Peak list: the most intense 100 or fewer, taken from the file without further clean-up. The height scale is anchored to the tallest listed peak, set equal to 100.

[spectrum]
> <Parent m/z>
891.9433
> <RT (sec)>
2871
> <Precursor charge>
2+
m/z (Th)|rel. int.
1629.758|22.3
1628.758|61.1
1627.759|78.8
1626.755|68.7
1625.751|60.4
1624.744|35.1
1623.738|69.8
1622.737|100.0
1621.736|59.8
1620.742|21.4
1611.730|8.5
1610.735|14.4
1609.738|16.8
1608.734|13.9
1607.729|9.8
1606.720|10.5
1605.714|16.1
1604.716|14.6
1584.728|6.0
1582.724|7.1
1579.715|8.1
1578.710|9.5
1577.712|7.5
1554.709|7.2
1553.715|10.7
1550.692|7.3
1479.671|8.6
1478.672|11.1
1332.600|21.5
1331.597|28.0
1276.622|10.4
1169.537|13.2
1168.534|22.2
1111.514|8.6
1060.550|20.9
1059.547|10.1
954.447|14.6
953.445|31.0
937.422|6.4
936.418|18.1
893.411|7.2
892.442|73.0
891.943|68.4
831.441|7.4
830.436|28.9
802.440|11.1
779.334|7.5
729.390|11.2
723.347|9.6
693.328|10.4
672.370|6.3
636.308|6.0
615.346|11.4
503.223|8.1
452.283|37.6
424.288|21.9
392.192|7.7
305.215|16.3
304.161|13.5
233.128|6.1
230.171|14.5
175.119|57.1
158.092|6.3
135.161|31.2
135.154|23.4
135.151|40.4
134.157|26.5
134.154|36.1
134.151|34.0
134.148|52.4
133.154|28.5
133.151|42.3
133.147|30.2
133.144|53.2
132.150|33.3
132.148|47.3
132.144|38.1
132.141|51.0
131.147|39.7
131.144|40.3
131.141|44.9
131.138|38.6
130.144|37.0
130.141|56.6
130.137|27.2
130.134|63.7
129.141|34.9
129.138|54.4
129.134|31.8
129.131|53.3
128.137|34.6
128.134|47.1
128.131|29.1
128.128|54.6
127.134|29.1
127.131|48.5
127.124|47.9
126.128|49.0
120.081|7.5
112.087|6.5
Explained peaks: 175.119 y(1)+ +R; 304.161 y(2)+ +E; 636.308 y(5)+ +GQF; 693.328 y(6)+ +G; 953.445 y(8)+ +PY; 1111.514 y(10)+ +GT; 1168.534 y(11)+ +G; 1331.597 y(12)+ +Y; 452.283 b(1)+ +[TMTpro]-F; 615.346 b(2)+ +Y; 672.370 b(3)+ +G; 729.390 b(4)+ +G; 830.436 b(5)+ +T; 158.092 y(1)-NH3+; 936.418 y(8)-NH3+; 424.288 a(1)+; 802.440 a(5)+; 891.943 prec++; 503.223 int PYGGQ; 112.087 immonium R-NH3; 120.081 immonium F; 305.215 intact tag; 126.128 tag reporter; 127.124 tag reporter; 127.131 tag reporter; 127.134 tag reporter; 128.128 tag reporter; 128.131 tag reporter; 128.134 tag reporter; 128.137 tag reporter; 129.131 tag reporter; 129.134 tag reporter; 129.138 tag reporter; 129.141 tag reporter; 130.134 tag reporter; 130.137 tag reporter; 130.141 tag reporter; 130.144 tag reporter; 131.138 tag reporter; 131.141 tag reporter; 131.144 tag reporter; 131.147 tag reporter; 132.141 tag reporter; 132.144 tag reporter; 132.148 tag reporter; 132.150 tag reporter; 133.144 tag reporter; 133.147 tag reporter; 133.151 tag reporter; 133.154 tag reporter; 134.148 tag reporter; 134.151 tag reporter; 134.154 tag reporter; 134.157 tag reporter; 135.151 tag reporter; 135.154 tag reporter; 135.161 tag reporter; 831.441 b(5)+ 13C; 892.442 prec++ 13C; 937.422 y(8)-NH3+ 13C; 954.447 y(8)+ 13C; 1169.537 y(11)+ 13C; 1332.600 y(12)+ 13C
Best candidate: [TMTpro]-FYGGTPYGGQFER
Confidence: confident
Chemical formula: C77[13C]7H116N18[15N]2O23; Calculated mass: 1781.8698 Da; Share of listed intensity explained: 70%; Bond coverage: 9 of 12; Cleavage: one end was not made by the enzyme

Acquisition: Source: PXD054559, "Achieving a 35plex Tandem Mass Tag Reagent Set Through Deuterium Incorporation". The sample under study is from Homo sapiens. Digestion: trypsin. Fragment ions were generated by HCD.